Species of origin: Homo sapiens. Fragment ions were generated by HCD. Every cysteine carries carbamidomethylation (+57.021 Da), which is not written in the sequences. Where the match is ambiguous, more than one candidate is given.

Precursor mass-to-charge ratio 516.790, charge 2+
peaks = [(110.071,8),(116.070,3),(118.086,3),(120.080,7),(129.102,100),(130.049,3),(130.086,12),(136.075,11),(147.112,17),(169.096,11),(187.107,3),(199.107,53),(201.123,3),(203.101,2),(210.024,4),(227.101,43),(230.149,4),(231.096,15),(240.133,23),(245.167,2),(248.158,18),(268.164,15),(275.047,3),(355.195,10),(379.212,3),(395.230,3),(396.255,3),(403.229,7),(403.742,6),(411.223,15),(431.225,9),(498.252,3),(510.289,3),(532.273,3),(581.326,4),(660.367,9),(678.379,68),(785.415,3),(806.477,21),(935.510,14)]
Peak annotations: 129.102 [y1-18], 130.086 [y1-17], 136.075 [imm(Y)], 147.112 [y1], 169.096 [internal PA], 199.107 [a2], 227.101 [b2], 230.149 [y2-18], 248.158 [y2], 268.164 [internal PAV], 355.195 [b3], 395.230 [y7-17^2], 403.742 [y7^2], 411.223 [y3], 431.225 [internal PAVY], 510.289 [y4], 532.273 [internal PAVYT], 581.326 [y5], 660.367 [y6-18], 678.379 [y6], 785.415 [b7], 806.477 [y7], 935.510 [y8]
Call: PEKPAVYTK (confidence 99%)
Mods: none
Calculated mass: 1031.5651 Da
Backbone bonds with an ion: 8 of 8
Protein: Kallikrein-2 (KLK2, P20151)
Organism: Homo sapiens
Order not shown by the fragments: none